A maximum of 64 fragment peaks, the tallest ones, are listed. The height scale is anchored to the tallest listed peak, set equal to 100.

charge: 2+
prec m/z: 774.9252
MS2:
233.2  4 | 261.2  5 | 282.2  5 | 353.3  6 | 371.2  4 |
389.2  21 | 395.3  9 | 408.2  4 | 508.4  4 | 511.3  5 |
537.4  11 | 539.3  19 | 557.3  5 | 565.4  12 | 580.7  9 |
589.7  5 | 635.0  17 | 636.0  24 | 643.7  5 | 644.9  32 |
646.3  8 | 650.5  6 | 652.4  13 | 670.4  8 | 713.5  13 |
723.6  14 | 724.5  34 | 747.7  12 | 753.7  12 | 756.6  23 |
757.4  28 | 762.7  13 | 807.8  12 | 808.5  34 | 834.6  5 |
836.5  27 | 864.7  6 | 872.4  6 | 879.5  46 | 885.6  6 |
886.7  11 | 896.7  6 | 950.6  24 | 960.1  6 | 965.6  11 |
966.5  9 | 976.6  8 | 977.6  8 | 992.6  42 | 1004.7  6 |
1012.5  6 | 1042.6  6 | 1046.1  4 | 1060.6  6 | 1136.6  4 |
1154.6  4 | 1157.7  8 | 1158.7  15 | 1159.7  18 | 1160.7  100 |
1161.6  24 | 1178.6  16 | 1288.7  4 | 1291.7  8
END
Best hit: EQLWLANEGLITR(+6.02) (prob. 0.99)
Mods: a heavy SILAC label on R13
Precursor mass error: -2.9 ppm
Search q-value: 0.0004
Taxon: Homo sapiens
Precursor neutral mass: 1547.836 Da
Order not shown by the fragments: E1-Q2, N7-E8, T12-R13
Marked peaks:
282.2 → y2+
353.3 → b3-H2O+
371.2 → b3+
395.3 → y3+
508.4 → y4+
539.3 → b4-H2O+
557.3 → b4+
565.4 → y5+
646.3 → y11++
652.4 → b5-H2O+
670.4 → b5+
713.5 → a6+
808.5 → y7+
879.5 → y8+
992.6 → y9+
1136.6 → b10-H2O+
1154.6 → b10+
1160.7 → y10-H2O+
1178.6 → y10+
1291.7 → y11+

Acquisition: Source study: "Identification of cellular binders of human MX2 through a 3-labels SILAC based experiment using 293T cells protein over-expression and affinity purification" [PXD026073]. Sample organism: Homo sapiens. Conditions of this sample: strain: 293T; material: cell lysate; extract: streptavidin affinity purification. Proteolytic enzyme: trypsin. Instrument for these spectra: LTQ Orbitrap Velos. MS2 resolution: low (0.5 m/z tolerance).